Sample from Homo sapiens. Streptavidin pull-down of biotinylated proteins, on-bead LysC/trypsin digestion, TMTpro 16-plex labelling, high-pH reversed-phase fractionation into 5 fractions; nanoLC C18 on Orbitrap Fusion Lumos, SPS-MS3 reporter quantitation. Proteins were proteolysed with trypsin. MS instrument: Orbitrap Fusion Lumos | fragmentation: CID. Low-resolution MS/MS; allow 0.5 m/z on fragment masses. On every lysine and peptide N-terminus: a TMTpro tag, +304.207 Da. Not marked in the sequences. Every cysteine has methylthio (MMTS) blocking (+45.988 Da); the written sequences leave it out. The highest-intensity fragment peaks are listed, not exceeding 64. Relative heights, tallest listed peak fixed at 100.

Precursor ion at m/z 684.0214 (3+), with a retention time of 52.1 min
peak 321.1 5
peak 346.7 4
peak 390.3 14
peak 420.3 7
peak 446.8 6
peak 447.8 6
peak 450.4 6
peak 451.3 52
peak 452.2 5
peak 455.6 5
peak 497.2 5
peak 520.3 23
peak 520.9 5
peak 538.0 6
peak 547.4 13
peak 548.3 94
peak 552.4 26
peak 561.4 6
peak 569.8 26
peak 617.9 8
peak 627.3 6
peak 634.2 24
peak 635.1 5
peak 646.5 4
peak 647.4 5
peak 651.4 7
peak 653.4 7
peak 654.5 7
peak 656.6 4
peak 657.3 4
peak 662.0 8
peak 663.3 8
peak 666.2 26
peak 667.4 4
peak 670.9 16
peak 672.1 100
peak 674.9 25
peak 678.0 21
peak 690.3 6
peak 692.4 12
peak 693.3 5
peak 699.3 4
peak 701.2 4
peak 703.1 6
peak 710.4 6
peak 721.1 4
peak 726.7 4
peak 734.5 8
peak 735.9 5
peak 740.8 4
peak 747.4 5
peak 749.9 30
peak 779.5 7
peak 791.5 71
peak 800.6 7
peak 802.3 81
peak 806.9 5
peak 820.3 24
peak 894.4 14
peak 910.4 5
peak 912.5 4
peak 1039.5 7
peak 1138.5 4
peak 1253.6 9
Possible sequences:
#1 DPETYEVDSGTTK (prob. 0.99)
Modified residues: only the fixed ones
Calculated mass: 2049.0399 Da
Explained intensity: 41%
Bonds covered: 11 of 12
Fragment matches: b1 = 420.3; y1 = 451.3; y1 M+1 = 452.2; b6(2+) = 520.3; y2 = 552.4; b7(2+) = 569.8; b8(2+) = 627.3; b3 = 646.5; y3 = 653.4; b9(2+) = 670.9; parent-18(3+) = 678.0; y4-18 = 692.4; y4-18 M+1 = 693.3; b10(2+) = 699.3; y10(2+) = 703.1; y4 = 710.4; b4 = 747.4; b11(2+) = 749.9; y5-18 = 779.5; b12-18(2+) = 791.5; b12(2+) = 800.6; y6-18 = 894.4; b5 = 910.4; y6 = 912.5; b6 = 1039.5; b7 = 1138.5; b8 = 1253.6